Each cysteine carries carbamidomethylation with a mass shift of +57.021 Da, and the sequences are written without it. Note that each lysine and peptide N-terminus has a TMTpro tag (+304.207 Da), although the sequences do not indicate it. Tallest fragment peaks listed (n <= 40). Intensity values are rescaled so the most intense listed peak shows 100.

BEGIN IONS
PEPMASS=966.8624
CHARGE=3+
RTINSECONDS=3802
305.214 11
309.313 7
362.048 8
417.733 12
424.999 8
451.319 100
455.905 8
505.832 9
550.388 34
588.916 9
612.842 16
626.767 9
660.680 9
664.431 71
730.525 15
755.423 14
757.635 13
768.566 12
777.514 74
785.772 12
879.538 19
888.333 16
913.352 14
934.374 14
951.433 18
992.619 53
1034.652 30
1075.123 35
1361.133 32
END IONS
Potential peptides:
  RVTFALPDDAETEDTGVLNVK (confidence 90%)
Modified residues: only the fixed ones | Elemental formula: C115[13C]14H210N28[15N]4O42 | Calculated mass: 2897.5631 Da | Precursor error: +0.8 ppm | Share of listed intensity explained: 57% | Backbone bonds with an ion: 7 of 20 | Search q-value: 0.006 | Source protein: U3 small nucleolar ribonucleoprotein protein MPP10 (MPHOSPH10, O00566) | Position in protein: 330-350 | Organism: Homo sapiens | Observed mass: 2897.565 Da | Stretches of unproven order: R1-A5, P7-D14, T15-V17
Peaks accounted for: {"tag ion": 305.214, "y(1)": 451.319, "y(2)": 550.388, "y(3)": 664.431, "y(4)": 777.514, "b(5)": 879.538, "b(6)": 992.619, "y(7)": 1034.652}

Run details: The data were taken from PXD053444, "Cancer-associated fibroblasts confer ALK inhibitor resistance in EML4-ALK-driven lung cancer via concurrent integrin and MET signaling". The specimen is from Homo sapiens. Conditions of this sample: run type: fraction series; extract: whole proteome (no phospho-enrichment); tmt channels: vehicle (DMSO) or ALK inhibitor (AL1), monoculture or coculture with fibroblasts, 4 replicates each; fraction: 14. Digestion enzyme: trypsin. The spectra were recorded on Q Exactive.